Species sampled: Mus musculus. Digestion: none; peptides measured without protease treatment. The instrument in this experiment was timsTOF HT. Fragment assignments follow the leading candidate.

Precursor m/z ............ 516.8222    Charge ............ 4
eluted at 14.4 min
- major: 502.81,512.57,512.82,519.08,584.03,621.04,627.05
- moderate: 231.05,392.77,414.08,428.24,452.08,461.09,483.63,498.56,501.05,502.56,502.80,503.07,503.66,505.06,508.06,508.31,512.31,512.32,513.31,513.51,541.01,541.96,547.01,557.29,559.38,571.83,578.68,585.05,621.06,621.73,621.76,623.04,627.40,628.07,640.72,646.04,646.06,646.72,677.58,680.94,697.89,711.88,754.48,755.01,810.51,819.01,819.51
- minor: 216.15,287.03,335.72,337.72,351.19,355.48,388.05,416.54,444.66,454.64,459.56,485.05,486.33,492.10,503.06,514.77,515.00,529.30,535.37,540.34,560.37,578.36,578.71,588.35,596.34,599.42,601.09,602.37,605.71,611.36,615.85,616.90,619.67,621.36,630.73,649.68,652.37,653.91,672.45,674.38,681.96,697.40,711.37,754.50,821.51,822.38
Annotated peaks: 599.42 [y10++], 680.94 [y11++ +Y], 754.48 [y12++ +F], 819.01 [y13++ +E], 584.03 [y14+++ +L], 627.05 [y15+++ +E], 502.56 [y16++++ +K], 557.29 [b5], 621.04 [b15+++], 335.72 [y6-NH3++], 529.30 [a5], 512.32 [parent-H2O++++], 512.57 [parent-H2O++++ 13C], 512.82 [parent-H2O++++ 13C2], 819.51 [y13++ 13C]
Sequence: GKELEFYLRKIKARKGK
Conf.: near certain, 99%
PTMs: none
Chemical formula: C95H162N28O23
Theoretical neutral mass: 2063.2368 Da
Precursor error: +11.1 ppm
Intensity explained: 31%
Cleavages seen: 8 of 16
Protein: Small ribosomal subunit protein eS8 (Rps8, P62242)
Order not shown by the fragments: L8-K15, G16-K17